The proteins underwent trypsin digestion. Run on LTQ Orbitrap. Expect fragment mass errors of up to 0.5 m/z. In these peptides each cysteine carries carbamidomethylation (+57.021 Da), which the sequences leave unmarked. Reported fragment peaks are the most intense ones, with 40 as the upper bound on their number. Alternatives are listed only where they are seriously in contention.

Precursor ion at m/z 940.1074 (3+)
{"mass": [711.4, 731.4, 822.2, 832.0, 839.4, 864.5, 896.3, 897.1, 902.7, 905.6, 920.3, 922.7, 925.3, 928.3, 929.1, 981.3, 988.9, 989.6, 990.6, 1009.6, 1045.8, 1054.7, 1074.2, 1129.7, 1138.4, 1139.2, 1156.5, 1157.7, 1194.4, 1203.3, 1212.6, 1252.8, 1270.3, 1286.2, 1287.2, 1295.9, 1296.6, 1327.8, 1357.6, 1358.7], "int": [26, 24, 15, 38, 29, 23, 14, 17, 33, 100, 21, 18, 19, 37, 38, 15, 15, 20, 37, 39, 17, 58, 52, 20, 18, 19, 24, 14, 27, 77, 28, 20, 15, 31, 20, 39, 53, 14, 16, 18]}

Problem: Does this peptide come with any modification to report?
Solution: Negative.

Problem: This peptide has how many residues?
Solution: A total of 25 residues.

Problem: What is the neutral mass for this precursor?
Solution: 2817.300 Da, which is the difference m/z − 1.00728 multiplied by 3.

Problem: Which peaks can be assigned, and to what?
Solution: y6 = 711.4, b13++ = 731.4, b15++ = 832.0, y7 = 839.4, y24+++ = 902.7, b16++ = 905.6, y16++ = 920.3, y17++ = 988.9, b18++ = 990.6, y9 = 1009.6, y18++ or b19-H2O++ = 1045.8, b19++ = 1054.7, y19++ = 1074.2, y20-H2O++ = 1129.7, y10 = 1156.5, y21++ = 1203.3, b22++ = 1212.6, y22++ = 1252.8, b23++ = 1286.2, y23++ = 1295.9, b24-H2O++ = 1327.8, y12 = 1357.6

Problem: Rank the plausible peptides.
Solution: INSVEEGIHHCNASNFGLQGCVFTK (prob. 99%)

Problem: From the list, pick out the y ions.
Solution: y6, y7, y9, y10, y12, y16, y17, y19, y21, y22, y23 and y24.

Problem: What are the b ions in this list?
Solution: b13, b15, b16, b18, b19, b22 and b23.

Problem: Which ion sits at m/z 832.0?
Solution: The peak at m/z 832.0 belongs to b15++, i.e. the first 15 residues (INSVEEGIHHCNASN), charge 2+.

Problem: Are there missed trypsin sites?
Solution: No site was missed.